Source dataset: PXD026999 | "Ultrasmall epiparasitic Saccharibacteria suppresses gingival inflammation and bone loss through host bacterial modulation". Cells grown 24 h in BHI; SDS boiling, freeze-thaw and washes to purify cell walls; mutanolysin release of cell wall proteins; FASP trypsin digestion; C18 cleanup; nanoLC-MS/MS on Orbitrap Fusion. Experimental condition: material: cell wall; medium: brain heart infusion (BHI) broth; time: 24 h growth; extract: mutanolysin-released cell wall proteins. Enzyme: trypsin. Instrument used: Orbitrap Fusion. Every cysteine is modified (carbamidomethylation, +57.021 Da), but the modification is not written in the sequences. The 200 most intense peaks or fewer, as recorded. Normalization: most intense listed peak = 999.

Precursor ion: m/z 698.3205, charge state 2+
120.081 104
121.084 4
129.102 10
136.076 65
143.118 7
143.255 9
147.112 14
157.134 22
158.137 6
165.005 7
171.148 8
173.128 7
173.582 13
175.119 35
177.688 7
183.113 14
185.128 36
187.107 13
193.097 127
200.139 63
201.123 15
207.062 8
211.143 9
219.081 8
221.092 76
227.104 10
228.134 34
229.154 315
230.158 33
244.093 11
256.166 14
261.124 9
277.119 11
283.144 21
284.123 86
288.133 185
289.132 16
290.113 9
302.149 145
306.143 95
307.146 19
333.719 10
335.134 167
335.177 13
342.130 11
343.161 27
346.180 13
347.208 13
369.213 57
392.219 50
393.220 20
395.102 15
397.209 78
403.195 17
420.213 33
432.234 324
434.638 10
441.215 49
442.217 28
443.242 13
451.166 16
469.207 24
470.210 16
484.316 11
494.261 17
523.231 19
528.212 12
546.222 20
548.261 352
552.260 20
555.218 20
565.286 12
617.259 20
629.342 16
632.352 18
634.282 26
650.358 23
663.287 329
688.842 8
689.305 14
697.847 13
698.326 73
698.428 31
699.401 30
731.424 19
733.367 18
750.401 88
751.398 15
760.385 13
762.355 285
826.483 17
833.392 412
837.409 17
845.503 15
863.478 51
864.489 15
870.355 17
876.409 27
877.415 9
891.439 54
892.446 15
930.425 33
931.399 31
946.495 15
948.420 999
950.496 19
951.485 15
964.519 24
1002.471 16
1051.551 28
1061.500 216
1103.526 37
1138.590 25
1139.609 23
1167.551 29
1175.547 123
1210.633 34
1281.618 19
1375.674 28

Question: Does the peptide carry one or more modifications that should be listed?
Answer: Modifications to report: none.

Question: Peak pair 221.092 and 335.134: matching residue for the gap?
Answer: Gap 114.042: asparagine (N), residue mass 114.043.

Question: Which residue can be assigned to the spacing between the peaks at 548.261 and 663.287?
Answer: The peaks are 115.026 apart, matching aspartate (D) with residue mass 115.027.

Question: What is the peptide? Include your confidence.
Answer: GYNIDAVDGAMNR [99%]

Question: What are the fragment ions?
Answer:
948.42: y9
833.39: y8
548.26: y5
663.29: y6
762.36: y7
1061.50: y10
335.13: b3
193.10: a2
1175.55: y11
221.09: b2
136.08: immonium Y
200.14: int. NI-CO
175.12: y1
228.13: int. NI
931.40: y9-NH3
343.16: int. NID
634.28: b6
617.26: b6-NH3
546.22: b5-NH3
244.09: int. DGA

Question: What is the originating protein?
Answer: Cell division protein DivIVA (APY09_07190, A0A0V8RT38), residues 55 to 67.

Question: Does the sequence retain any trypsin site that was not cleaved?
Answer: Zero missed sites.

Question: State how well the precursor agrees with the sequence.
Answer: The error is +1.1 ppm, given a calculated m/z of 698.3197.